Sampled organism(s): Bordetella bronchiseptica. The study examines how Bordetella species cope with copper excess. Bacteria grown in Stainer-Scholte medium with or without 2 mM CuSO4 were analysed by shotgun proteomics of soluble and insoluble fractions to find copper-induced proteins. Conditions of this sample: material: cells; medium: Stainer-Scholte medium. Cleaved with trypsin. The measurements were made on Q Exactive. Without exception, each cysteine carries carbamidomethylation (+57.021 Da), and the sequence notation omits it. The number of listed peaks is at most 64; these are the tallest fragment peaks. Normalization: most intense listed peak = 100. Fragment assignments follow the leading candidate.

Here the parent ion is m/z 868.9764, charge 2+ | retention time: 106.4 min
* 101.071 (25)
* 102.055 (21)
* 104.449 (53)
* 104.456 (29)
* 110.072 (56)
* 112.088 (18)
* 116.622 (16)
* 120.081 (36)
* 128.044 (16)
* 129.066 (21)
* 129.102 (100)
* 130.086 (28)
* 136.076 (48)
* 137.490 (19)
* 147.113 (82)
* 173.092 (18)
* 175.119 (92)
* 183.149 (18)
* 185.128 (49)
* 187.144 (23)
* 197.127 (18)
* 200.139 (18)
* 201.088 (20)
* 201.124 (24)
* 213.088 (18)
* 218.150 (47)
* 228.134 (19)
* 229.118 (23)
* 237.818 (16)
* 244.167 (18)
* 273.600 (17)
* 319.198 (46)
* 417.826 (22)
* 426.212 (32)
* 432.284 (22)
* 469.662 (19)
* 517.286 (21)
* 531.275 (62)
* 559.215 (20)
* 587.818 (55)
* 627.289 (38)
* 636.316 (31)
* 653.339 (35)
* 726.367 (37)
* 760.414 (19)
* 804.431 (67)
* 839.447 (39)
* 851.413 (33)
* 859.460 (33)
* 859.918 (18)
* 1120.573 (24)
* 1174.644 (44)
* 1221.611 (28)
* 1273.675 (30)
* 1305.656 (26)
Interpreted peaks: imm(H) = 110.072, imm(R-NH3) = 112.088, y1-H2O = 129.102, y1-NH3 = 130.086, y1 = 147.113, y2-H2O = 200.139, y2-NH3 = 201.124, y2 = 218.150, y3 = 319.198, b8²⁺ = 426.212, y4 = 432.284, b10²⁺ = 531.275, b11²⁺ = 587.818, b6 = 636.316, b12²⁺ = 653.339, b14²⁺ = 760.414, b8 = 851.413, b11 = 1174.644, b12 = 1305.656
First choice: LRGGHDNTPIIMLTAK
Match confidence: 0.99
Calculated mass: 1735.9403 Da; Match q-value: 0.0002; Source protein: Transcriptional regulatory protein OmpR (ompR_1, A0ABR4RLF6); Order taken from the database: L1-D6, N7-T8, P9-I10